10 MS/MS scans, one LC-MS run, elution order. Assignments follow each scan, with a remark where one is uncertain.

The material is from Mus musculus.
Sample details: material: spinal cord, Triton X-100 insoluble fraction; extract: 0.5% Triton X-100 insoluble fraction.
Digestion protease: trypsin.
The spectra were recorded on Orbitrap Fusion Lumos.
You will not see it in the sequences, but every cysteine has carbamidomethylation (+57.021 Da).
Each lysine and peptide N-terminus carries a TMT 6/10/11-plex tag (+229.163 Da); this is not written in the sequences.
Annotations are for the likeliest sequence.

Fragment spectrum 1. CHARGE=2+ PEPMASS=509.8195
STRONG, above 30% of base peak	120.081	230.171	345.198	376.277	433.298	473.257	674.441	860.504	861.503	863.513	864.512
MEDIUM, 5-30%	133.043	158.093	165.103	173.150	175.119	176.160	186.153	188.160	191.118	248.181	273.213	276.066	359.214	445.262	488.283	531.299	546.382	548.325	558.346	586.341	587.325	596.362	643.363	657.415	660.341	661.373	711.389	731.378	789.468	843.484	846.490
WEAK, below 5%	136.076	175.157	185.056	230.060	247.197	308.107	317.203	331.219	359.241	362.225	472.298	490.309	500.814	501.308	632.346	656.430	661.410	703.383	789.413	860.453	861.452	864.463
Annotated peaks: none made
Top hit: unknown
Observed mass: 1017.624 Da

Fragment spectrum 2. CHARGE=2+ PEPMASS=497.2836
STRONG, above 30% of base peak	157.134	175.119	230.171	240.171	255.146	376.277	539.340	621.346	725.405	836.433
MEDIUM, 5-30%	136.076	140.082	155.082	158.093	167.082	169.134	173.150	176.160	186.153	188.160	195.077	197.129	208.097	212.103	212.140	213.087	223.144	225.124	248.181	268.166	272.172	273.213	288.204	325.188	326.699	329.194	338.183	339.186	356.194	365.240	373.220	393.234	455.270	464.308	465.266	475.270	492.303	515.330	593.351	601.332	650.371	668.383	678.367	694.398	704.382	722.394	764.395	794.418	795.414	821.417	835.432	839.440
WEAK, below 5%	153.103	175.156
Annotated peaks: none made
Top hit: unidentified
Observed mass: 992.553 Da

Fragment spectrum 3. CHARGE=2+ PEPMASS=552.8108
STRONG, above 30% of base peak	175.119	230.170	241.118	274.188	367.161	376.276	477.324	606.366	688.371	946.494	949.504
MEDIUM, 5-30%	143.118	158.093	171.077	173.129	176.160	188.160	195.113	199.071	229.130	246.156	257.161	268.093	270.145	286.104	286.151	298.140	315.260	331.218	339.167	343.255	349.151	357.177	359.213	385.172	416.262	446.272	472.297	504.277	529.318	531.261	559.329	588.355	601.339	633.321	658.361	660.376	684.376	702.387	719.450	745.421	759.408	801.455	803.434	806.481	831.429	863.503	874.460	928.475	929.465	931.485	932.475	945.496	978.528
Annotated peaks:
y1 +R	175.119
y2 +V	274.188
y4 +TE	504.277
y5 +E	633.321
b1 +L	343.255
b2 +E	472.297
b3 +E	601.339
b4 +T	702.387
b5 +E	831.429
y1-17	158.093
y2-17	257.161
b4-18	684.376
a1	315.260
a5	803.434
whole tag	230.170
Top hit: LEETEVR - 80% / another sequence or form - 20%
Observed mass: 1103.607 Da

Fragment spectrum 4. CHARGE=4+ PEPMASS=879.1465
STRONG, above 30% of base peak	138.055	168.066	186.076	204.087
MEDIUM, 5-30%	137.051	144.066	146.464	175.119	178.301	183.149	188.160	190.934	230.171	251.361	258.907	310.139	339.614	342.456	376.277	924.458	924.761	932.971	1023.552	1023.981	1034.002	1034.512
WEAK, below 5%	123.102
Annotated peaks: none made
Top hit: unassigned
Observed mass: 3512.557 Da

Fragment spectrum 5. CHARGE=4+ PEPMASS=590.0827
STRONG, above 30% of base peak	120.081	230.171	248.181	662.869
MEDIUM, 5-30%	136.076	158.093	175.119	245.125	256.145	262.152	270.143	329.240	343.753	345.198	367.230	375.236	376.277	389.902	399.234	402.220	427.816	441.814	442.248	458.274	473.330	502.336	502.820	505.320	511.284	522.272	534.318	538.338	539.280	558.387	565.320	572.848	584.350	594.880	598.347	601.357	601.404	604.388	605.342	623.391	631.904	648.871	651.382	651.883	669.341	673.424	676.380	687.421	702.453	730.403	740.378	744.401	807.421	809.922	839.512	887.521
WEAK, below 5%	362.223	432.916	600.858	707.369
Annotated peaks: none made
Top hit: none found
Observed mass: 2356.302 Da

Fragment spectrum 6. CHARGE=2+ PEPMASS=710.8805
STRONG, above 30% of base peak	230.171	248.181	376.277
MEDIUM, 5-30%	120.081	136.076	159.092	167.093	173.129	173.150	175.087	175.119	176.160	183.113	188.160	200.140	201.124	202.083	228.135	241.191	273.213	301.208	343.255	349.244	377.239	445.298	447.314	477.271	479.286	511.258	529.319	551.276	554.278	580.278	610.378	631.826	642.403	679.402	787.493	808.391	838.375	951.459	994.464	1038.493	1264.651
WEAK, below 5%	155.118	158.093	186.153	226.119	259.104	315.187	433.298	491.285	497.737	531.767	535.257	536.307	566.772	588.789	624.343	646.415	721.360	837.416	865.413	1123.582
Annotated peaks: none made
Top hit: not identified
Observed mass: 1419.746 Da

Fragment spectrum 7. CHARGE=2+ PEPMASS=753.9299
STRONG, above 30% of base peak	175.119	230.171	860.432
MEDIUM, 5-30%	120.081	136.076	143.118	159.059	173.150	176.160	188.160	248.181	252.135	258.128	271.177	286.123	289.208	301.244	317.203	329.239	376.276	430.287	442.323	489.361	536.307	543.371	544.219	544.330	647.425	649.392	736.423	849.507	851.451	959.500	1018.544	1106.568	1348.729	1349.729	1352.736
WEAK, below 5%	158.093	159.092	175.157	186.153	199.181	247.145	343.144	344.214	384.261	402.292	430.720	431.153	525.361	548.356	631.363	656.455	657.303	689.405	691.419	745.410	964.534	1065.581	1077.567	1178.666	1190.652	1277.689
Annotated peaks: none made
Top hit: not identified
Observed mass: 1505.845 Da

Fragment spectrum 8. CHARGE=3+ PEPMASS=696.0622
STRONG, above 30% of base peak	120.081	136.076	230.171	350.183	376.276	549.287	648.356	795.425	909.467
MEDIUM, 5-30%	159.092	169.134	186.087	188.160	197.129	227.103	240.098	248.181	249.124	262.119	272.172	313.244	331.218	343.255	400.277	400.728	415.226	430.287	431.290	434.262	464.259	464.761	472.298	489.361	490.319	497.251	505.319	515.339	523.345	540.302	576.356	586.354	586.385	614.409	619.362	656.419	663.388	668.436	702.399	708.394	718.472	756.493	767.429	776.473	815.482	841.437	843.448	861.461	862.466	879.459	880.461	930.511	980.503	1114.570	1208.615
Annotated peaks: none made
Top hit: unassigned
Observed mass: 2085.165 Da
Some peaks fit a peptide that may have been co-isolated: GFDVFNALDLM[+15.9949]ENK [z=3] - y1 376.276, b2 434.262, y2 490.319, b3 549.287, y3 619.362, b4 648.356, b5 795.425, b6 909.467, b7 980.503, b9 1208.615

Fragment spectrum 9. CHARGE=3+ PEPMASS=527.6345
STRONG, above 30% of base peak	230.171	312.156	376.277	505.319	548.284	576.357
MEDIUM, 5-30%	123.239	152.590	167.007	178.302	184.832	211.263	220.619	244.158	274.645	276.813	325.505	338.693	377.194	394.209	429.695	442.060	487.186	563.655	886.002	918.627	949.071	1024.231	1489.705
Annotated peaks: none made
Top hit: no confident match
Observed mass: 1579.882 Da

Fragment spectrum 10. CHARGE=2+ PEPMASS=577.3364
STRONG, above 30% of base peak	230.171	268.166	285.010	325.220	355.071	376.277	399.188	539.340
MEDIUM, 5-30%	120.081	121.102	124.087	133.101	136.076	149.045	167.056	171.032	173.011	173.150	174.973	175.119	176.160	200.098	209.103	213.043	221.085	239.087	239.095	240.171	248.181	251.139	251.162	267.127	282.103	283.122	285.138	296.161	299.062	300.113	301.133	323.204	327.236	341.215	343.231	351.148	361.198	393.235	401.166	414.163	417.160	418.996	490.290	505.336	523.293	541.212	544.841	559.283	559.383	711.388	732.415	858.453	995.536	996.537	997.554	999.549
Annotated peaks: none made
Top hit: no reliable match
Observed mass: 1152.658 Da